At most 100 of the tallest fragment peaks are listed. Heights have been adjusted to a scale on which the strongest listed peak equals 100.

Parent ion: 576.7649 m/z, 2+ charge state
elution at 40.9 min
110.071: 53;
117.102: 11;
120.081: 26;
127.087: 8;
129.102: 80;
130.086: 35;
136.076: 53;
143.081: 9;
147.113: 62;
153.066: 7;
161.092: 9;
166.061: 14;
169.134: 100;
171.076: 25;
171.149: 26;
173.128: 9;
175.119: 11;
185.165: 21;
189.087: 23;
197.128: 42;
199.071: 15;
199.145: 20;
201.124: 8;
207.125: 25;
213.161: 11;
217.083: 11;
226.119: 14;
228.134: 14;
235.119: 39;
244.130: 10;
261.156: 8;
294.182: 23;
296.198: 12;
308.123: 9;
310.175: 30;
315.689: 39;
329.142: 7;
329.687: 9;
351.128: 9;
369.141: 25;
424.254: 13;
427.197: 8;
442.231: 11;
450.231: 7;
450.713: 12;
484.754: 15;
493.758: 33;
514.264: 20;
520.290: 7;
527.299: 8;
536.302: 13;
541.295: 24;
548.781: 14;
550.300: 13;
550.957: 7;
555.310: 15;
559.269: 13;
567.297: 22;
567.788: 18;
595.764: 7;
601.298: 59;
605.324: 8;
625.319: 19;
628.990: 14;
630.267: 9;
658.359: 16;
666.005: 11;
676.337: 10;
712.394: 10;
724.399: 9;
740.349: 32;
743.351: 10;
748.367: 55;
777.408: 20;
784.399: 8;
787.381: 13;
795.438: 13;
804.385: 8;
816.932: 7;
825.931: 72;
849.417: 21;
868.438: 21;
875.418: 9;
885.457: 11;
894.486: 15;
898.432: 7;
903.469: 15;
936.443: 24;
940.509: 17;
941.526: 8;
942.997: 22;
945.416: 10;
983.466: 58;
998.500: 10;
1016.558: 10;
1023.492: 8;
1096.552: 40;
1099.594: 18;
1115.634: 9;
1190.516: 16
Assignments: 147.113 is y1+ | 294.182 is y2+ | 514.264 is y4+ | 601.298 is y5+ | 748.367 is y6+ | 849.417 is y7+ | 936.443 is y8+ | 1023.492 is y9+ | 217.083 is b2+ | 129.102 is y1-H2O+ | 130.086 is y1-NH3+ | 199.071 is b2-H2O+ | 189.087 is a2+ | 308.123 is int(SGY) | 120.081 is imm F | 136.076 is imm Y
Rank 1: ESSTFSGYFK (prob. 99%)
Elemental formula: C53H73N11O18
Theoretical neutral mass: 1151.5135 Da
Explained intensity: 26%
Bond coverage: 8 of 9
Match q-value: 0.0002
From protein: Gelsolin (Gsn, P13020)
Position in protein: 151-160
Neutral mass: 1151.515 Da
Cleavage: one end was not made by the enzyme
Order not fixed by the main ion series: G7-Y8

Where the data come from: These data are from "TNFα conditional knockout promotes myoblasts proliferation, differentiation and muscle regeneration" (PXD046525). The specimen is from Mus musculus. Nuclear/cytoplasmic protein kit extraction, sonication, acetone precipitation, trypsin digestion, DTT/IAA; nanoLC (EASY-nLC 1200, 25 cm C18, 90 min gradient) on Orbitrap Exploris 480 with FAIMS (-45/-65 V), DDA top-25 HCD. The enzyme used for digestion was trypsin. Instrument: Orbitrap Exploris 480 (fragmentation by HCD).